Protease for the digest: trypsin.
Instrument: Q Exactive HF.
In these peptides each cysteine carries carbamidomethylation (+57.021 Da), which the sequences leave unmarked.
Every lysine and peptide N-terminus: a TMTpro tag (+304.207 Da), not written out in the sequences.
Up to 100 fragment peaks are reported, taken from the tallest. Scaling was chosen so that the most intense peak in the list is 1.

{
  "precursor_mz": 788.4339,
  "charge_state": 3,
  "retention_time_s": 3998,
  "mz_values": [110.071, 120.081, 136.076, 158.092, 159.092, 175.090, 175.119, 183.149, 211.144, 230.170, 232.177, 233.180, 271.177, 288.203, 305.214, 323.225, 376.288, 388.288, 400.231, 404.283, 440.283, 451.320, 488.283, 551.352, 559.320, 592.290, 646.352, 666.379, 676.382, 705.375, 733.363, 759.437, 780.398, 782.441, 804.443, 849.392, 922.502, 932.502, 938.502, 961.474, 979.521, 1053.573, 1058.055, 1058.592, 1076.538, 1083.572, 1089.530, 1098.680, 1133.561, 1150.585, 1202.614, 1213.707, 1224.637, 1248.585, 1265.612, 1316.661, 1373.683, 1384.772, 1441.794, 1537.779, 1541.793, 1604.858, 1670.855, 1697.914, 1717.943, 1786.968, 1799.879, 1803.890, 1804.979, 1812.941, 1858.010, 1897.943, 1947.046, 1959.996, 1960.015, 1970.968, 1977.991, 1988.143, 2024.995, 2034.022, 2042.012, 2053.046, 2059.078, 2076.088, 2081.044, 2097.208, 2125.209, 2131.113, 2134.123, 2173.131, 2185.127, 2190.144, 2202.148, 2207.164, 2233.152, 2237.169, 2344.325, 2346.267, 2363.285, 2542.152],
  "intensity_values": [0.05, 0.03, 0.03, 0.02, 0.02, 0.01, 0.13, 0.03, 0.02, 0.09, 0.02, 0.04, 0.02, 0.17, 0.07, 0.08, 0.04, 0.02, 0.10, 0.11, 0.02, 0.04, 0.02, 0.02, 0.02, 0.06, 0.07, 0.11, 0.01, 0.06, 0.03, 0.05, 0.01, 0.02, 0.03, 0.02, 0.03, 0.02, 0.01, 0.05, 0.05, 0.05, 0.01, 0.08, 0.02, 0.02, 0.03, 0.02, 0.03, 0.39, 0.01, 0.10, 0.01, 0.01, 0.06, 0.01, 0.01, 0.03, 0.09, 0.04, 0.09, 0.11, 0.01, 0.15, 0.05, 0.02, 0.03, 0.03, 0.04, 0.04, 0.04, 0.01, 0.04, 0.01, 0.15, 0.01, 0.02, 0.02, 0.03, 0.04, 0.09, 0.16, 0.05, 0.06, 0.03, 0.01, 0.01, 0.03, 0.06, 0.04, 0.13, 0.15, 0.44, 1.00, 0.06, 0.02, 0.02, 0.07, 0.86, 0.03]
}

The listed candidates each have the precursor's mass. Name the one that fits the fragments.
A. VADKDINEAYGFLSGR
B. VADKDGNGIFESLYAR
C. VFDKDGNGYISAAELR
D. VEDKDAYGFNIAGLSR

Answer C: VFDKDGNGYISAAELR. Matched b and y ions per candidate: 3 for A, 3 for B, 26 for C and 3 for D.

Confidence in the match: 99%
Peak annotations: {"120.081": "F immonium", "136.076": "Y immonium", "158.092": "y1-NH3", "175.119": "y1", "271.177": "y2-NH3", "288.203": "y2", "305.214": "cleaved tag", "376.288": "a1", "404.283": "b1", "488.283": "y4", "551.352": "b2", "559.320": "y5", "646.352": "y6", "666.379": "b3", "759.437": "y7", "922.502": "y8", "938.502": "b12²⁺", "979.521": "y9", "1076.538": "y10-NH3", "1098.680": "b4", "1133.561": "y11-NH3", "1150.585": "y11", "1213.707": "b5", "1248.585": "y12-NH3", "1265.612": "y12", "1384.772": "b7", "1441.794": "b8", "1604.858": "b9", "1697.914": "y13", "1717.943": "b10", "1786.968": "b11-H2O", "1804.979": "b11", "1812.941": "y14", "1858.010": "b12-H2O", "1947.046": "b13", "1960.015": "y15", "2059.078": "b14-NH3", "2076.088": "b14", "2363.285": "parent"}